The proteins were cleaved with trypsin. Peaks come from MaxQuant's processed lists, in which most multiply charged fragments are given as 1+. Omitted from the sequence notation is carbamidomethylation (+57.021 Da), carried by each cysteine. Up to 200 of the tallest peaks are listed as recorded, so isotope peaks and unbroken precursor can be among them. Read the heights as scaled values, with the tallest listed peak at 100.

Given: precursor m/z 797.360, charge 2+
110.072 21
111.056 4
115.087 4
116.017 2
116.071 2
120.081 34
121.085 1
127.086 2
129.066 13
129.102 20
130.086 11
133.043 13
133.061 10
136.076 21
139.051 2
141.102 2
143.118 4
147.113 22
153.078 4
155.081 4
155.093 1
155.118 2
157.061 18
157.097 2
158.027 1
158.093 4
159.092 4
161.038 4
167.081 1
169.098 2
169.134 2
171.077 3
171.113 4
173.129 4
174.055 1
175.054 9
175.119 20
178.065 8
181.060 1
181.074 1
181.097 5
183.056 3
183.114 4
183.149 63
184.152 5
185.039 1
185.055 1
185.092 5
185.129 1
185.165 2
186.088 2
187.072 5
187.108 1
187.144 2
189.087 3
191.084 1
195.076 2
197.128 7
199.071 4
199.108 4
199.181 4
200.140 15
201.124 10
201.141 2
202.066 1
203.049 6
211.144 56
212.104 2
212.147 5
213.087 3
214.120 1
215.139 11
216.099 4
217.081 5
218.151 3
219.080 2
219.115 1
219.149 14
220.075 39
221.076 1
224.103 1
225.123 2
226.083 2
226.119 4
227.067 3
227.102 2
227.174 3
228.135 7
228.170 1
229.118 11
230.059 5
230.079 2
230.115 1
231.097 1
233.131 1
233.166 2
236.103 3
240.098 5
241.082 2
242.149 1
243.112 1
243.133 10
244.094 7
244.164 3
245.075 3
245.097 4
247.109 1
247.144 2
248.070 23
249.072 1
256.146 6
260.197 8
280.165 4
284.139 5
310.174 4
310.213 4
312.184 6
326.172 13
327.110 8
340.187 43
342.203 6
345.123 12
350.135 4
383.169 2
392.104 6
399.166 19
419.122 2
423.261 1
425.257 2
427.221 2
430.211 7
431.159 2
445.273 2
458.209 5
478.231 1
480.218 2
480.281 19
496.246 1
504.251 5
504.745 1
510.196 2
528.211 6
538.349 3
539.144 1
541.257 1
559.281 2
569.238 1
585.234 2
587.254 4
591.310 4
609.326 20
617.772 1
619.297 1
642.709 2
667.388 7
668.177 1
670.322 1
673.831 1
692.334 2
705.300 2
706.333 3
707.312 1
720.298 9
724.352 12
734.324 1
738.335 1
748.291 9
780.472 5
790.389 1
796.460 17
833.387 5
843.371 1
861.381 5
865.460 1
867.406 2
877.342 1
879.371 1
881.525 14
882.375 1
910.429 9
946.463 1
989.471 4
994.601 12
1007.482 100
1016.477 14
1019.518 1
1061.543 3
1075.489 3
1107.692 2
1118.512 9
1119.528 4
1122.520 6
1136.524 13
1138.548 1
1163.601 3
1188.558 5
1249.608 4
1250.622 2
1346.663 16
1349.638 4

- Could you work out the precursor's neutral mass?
  The expression (m/z − 1.00728) × 2 evaluates to 1592.705 Da.

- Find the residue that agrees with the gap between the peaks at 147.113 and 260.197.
  The gap equals 113.084 and corresponds to leucine or isoleucine (L/I), which has a residue mass of 113.084.

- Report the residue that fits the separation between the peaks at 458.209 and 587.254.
  Here the gap is 129.045, a match for glutamate (E) with its residue mass of 129.043.

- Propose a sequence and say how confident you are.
  CSPLEPWDEGYLK
Confidence: 0.90
Alternative assignments: -

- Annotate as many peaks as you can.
  129.10 y1-H2O | 130.09 y1-NH3 | 133.04 a1 | 136.08 immonium Y | 147.11 y1 | 159.09 immonium W | 220.08 a2 | 221.08 a2 13C | 230.06 b2-H2O | 248.07 b2 | 249.07 b2 13C | 260.20 y2 | 327.11 b3-H2O | 340.19 int(PLE) | 345.12 b3 | 350.14 int(EGY) | 399.17 int(PWD) | 423.26 y3 | 427.22 int(SPLE) | 430.21 a4 | 431.16 int(WDE) | 458.21 b4 | 480.28 y4 | 504.25 y8++ | 528.21 int(EPWD) | 569.24 b5-H2O | 585.23 int(PWDEG) | 587.25 b5 | 591.31 y5-H2O | 609.33 y5 | 673.83 y11++ | 724.35 y6 | 748.29 int(PWDEGY) | 910.43 y7 | 989.47 y8-H2O | 1007.48 y8 | 1118.51 y9-H2O | 1136.52 y9 | 1249.61 y10 | 1250.62 y10 13C | 1346.66 y11